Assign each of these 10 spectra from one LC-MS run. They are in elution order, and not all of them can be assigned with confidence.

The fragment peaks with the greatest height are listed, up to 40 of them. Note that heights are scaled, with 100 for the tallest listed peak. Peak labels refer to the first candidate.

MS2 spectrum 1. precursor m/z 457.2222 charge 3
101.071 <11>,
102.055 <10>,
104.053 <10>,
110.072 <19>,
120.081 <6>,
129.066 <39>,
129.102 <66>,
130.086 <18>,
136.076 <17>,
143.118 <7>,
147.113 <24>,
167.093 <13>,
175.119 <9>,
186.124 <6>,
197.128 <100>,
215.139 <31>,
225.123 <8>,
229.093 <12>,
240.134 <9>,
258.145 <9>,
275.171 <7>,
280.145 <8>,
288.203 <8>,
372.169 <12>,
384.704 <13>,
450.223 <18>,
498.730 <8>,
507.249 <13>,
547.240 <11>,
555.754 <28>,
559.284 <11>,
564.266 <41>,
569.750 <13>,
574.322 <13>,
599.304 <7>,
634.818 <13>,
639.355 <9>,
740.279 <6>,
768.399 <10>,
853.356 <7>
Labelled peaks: 147.113 y1 +K | 275.171 y2 +Q | 574.322 y5 +GEL | 768.399 y6 +H[Carbamidomethyl] | 384.704 y6 2+ | 450.223 y7 2+ +M | 507.249 y8 2+ +N | 564.266 y9 2+ +N | 853.356 b7 | 129.102 y1-H2O | 130.086 y1-NH3 | 258.145 y2-NH3 | 498.730 y8-NH3 2+ | 555.754 y9-NH3 2+ | 225.123 b2-H2O | 102.055 a1 | 215.139 a2 | 229.093 int NN | 101.071 immonium Q | 104.053 immonium M | 110.072 immonium H
Suggested sequence: EINNMH[Carbamidomethyl]GELQK
Conf.: 0.75
Neutral mass: 1368.645 Da

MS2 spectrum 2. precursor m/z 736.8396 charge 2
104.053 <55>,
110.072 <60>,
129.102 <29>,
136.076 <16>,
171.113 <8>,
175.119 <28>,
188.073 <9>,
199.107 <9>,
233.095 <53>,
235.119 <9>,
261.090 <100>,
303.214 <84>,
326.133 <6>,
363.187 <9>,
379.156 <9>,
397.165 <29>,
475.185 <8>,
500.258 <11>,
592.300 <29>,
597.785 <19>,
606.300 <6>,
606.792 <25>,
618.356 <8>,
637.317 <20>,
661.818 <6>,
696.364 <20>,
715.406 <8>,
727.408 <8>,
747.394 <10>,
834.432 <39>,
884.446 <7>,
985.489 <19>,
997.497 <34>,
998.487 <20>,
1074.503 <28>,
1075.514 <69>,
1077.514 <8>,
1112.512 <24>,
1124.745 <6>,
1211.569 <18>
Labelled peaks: 175.119 y1 +R | 303.214 y2 +K | 618.356 y5 +TVD | 747.394 y6 +E | 834.432 y7 +S | 997.497 y8 +Y | 1112.512 y9 +D | 606.300 y10 2+ +V | 261.090 b2 +ME | 475.185 b4 +VD | 597.785 y10-NH3 2+ | 661.818 y11-H2O 2+ | 233.095 a2 | 104.053 immonium M | 136.076 immonium Y
Suggested sequence: MEVDYSETVDKR at M+1
Conf.: 0.99
Theoretical neutral mass: 1470.6661 Da | Bond coverage: 8 of 11 | Neutral mass: 1471.665 Da (M+1 peak) | Residues whose order the peaks leave open: M1-E2, T8-D10

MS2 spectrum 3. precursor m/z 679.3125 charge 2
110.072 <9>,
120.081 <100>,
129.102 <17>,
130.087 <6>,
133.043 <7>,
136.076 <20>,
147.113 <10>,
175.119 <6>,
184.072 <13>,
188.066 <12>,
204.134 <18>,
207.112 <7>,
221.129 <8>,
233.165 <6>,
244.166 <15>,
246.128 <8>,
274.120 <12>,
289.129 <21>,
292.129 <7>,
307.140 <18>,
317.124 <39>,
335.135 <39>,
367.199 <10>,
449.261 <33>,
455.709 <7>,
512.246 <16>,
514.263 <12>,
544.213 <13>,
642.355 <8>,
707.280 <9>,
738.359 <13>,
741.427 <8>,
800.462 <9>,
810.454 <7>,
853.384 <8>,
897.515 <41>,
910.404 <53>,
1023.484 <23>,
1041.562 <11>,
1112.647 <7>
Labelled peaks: 147.113 y1 +K | 204.134 y2 +G | 367.199 y3 +Y | 514.263 y4 +F | 738.359 y6 +SH | 853.384 y7 +D | 910.404 y8 +G | 455.709 y8 2+ | 1023.484 y9 +L | 512.246 y9 2+ | 188.066 b2 +[Carbamyl]-GS | 335.135 b3 +F | 129.102 y1-H2O | 130.087 y1-NH3 | 317.124 b3-H2O | 307.140 a3 | 110.072 immonium H | 120.081 immonium F | 136.076 immonium Y
Suggested sequence: [Carbamyl]-GSFLGDSHFYGK
Conf.: 0.85
Theoretical neutral mass: 1356.6099 Da | Bond coverage: 9 of 11 | Organism: Nematostella vectensis | Neutral mass: 1356.610 Da | Residues whose order the peaks leave open: G1-S2, S7-H8

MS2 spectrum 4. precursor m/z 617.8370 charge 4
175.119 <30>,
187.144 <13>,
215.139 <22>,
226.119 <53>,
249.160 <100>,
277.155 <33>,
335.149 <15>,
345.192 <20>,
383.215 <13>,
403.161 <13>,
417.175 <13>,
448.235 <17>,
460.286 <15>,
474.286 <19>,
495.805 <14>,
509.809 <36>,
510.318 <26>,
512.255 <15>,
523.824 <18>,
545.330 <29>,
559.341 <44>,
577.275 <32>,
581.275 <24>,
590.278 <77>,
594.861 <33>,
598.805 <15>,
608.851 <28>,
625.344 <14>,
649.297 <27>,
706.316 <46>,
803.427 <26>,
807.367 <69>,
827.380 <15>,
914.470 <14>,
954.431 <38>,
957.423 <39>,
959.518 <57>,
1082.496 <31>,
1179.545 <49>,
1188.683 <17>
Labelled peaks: 175.119 y1 +R | 335.149 y2 +C[Carbamidomethyl] | 448.235 y3 +I | 577.275 y4 +E | 706.316 y5 +E | 807.367 y6 +T | 954.431 y7 +F | 1082.496 y9 +GA | 1179.545 y10 +P | 590.278 y10 2+ | 474.286 b9 2+ | 523.824 b10 2+ +V | 559.341 b11 2+ +A | 594.861 b12 2+ +A | 581.275 y10-H2O 2+ | 187.144 int TI-CO | 215.139 int TI | 226.119 int PGA
Suggested sequence: HIKPTTIVGVAAVPGAFTEEIC[Carbamidomethyl]R at M+2
Conf.: 0.99
Theoretical neutral mass: 2465.3101 Da | Bond coverage: 13 of 22 | Neutral mass: 2467.319 Da (M+2 peak) | Residues whose order the peaks leave open: H1-G9, G15-A16

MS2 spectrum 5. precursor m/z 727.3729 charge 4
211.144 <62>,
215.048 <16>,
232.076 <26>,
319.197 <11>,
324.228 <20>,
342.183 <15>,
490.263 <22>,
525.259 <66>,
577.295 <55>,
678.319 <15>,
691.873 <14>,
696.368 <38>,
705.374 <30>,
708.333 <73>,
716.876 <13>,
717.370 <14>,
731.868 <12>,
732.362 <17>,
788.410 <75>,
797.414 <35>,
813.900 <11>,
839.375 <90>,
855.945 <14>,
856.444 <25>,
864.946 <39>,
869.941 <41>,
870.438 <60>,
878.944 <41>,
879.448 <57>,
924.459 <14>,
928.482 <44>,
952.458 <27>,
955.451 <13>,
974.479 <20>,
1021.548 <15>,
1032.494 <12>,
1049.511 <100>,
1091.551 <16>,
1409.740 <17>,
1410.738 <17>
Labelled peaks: 319.197 y3 +TAK | 490.263 y5 +GN | 577.295 y6 +S | 708.333 y7 +M | 839.375 y8 +M | 952.458 y9 +L | 1049.511 y10 +P | 525.259 y10 2+ | 211.144 b2 +IP | 324.228 b3 +L | 1409.740 b12 | 705.374 b12 2+ | 797.414 b14 2+ +PS | 878.944 b15 2+ +Y | 928.482 b16 2+ +V | 1032.494 y10-NH3 | 696.368 b12-H2O 2+ | 788.410 b14-H2O 2+ | 869.941 b15-H2O 2+ | 342.183 int PLM | 870.438 b15-H2O 2+ isotope | 879.448 b15 2+ isotope | 1410.738 b12 isotope
Suggested sequence: IPLIYHFHGPSFPSYVPLMMSGNTAK at M+2
Conf.: 0.99
Theoretical neutral mass: 2903.4503 Da | Bond coverage: 12 of 25 | Organism: Nematostella vectensis | Neutral mass: 2905.462 Da (M+2 peak) | Residues whose order the peaks leave open: I1-P2, I4-F12, P13-S14, G22-N23, T24-K26

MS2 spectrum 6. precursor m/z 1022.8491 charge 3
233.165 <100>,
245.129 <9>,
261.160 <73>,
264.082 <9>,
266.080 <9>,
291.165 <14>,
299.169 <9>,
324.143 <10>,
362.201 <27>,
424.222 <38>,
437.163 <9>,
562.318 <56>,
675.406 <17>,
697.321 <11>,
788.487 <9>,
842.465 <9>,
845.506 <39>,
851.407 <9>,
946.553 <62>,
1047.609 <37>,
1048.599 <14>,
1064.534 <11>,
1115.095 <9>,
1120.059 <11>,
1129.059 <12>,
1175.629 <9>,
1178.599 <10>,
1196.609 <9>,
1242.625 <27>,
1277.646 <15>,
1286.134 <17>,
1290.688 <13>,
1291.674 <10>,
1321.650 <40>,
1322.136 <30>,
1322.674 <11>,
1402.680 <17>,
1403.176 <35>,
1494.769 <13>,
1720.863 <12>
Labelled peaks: 291.165 y3 +SGK | 362.201 y4 +A | 562.318 y6 +SL | 675.406 y7 +I | 788.487 y8 +I | 845.506 y9 +G | 946.553 y10 +T | 1047.609 y11 +T | 1290.688 y13 +DQ | 1402.680 y26 2+ | 261.160 b2 +FL | 424.222 b3 +Y | 697.321 b6 +ASD | 233.165 a2 | 437.163 int YASD | 1403.176 y26 2+ isotope
Suggested sequence: FLYASDIQSMDKFDLDQTTGIISLASGK at M+2
Conf.: 0.50
Close rivals: FLYASDIQ[Deamidated]SMDKFDLDQTTGIISLASGK at M+1 0.30; FLYASDIQSMDKFDLDQ[Deamidated]TTGIISLASGK at M+1 0.10
Neutral mass: 3065.525 Da (M+2 peak)

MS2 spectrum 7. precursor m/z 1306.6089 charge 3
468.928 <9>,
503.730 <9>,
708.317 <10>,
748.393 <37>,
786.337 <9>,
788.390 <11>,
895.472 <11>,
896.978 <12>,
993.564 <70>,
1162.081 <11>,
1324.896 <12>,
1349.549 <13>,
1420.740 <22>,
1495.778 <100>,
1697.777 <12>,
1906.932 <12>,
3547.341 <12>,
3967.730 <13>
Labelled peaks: 993.564 y9 | 1495.778 y13 | 748.393 y13 2+ | 896.978 y16 2+ +PSL | 1162.081 y20 2+
Suggested sequence: VEMDPSDGEFEVVC[Carbamidomethyl]QIEC[Carbamidomethyl]PSLPYNQPGTTYTLIK at M+1
Conf.: 0.60
Neutral mass: 3916.805 Da (M+1 peak)

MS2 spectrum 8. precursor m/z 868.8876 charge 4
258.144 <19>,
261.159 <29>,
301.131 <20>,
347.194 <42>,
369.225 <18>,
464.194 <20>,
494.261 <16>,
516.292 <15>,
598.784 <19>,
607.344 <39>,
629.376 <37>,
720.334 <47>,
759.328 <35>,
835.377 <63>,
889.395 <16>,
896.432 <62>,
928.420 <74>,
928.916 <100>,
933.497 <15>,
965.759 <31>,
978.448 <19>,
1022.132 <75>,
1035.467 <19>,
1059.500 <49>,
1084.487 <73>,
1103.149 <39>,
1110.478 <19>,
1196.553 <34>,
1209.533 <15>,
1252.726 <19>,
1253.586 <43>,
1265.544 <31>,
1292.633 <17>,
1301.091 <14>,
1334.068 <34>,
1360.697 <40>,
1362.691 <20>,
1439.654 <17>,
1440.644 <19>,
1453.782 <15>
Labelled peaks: 347.194 y3 +AEK | 494.261 y4 +F | 607.344 y5 +L | 896.432 y8 +SSD | 1059.500 y9 +Y | 1196.553 y10 +H | 598.784 y10 2+ | 1253.586 y11 +G | 1439.654 y12 +W | 720.334 y12 2+ | 835.377 y14 2+ +TE | 928.420 y15 2+ +W | 1035.467 y17 2+ +DV | 889.395 y22 3+ | 1022.132 y26 3+ | 1103.149 y28 3+ +GW | 464.194 b4 | 258.144 y2-H2O | 261.159 int LF | 301.131 int HY | 928.916 y15 2+ isotope
Suggested sequence: YGWGLDLHDSEQDVWTEWGHYSSDLFAEK at M+2
Conf.: 0.85
Close rivals: YGWGLDLHDSEQ[Deamidated]DVWTEWGHYSSDLFAEK at M+1 0.15
Theoretical neutral mass: 3469.5164 Da | Bond coverage: 15 of 28 | Organism: Nematostella vectensis | Neutral mass: 3471.521 Da (M+2 peak) | Residues whose order the peaks leave open: G2-W3, L5-L7, H8-Q12, D13-V14, T16-E17, S22-D24, A27-K29

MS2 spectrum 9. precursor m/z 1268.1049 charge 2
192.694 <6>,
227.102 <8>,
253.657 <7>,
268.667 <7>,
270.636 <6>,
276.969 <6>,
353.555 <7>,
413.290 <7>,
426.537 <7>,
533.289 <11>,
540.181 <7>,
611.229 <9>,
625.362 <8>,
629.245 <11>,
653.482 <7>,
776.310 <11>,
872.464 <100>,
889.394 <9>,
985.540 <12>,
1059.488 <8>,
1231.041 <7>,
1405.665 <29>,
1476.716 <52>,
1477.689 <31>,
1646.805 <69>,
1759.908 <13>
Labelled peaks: 533.289 y4 | 872.464 y7 +PLE | 985.540 y8 +I | 1405.665 y11 +C[Carbamidomethyl]EM | 1476.716 y12 +A | 1646.805 y14 +GI | 1759.908 y15 +I | 629.245 b6 | 776.310 b7 +F | 889.394 b8 +I | 1059.488 b10 +GI | 611.229 b6-H2O | 227.102 int PE
Suggested sequence: ESDPEAFIGIAC[Carbamidomethyl]EMIPLEVVC[Carbamidomethyl]R
Conf.: 0.90
Theoretical neutral mass: 2534.1855 Da | Bond coverage: 8 of 21 | Organism: Nematostella vectensis | Neutral mass: 2534.195 Da | Peptide ends: one end was not made by the enzyme | Residues whose order the peaks leave open: E1-A6, G9-I10, C12-M14, P16-E18, V19-R22

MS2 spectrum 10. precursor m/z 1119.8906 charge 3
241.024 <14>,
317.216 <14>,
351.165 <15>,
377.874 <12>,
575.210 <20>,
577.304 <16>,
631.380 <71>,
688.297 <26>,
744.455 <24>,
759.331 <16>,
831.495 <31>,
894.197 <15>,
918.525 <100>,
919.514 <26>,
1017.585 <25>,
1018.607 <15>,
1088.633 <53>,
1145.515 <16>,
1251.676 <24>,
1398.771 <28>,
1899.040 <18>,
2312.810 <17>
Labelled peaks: 317.216 y3 +GLK | 631.380 y6 +SNL | 744.455 y7 +L | 831.495 y8 +S | 918.525 y9 +S | 1017.585 y10 +V | 1088.633 y11 +A | 1251.676 y12 +Y | 1398.771 y13 +F | 575.210 b5 | 688.297 b6 +L | 759.331 b7 +A
Suggested sequence: DAEQMLADSIQEGAPTSTIFYAVSSLSNLGLK at M+1
Conf.: 0.90
Theoretical neutral mass: 3355.6494 Da | Bond coverage: 12 of 31 | Organism: Nematostella vectensis | Neutral mass: 3356.650 Da (M+1 peak) | Residues whose order the peaks leave open: D1-M5, D8-I19, S27-L29, G30-K32

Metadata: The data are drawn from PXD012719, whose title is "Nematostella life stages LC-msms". Species sampled: Nematostella vectensis. The protease here was trypsin. The instrument in this experiment was Q Exactive; ions were fragmented by HCD.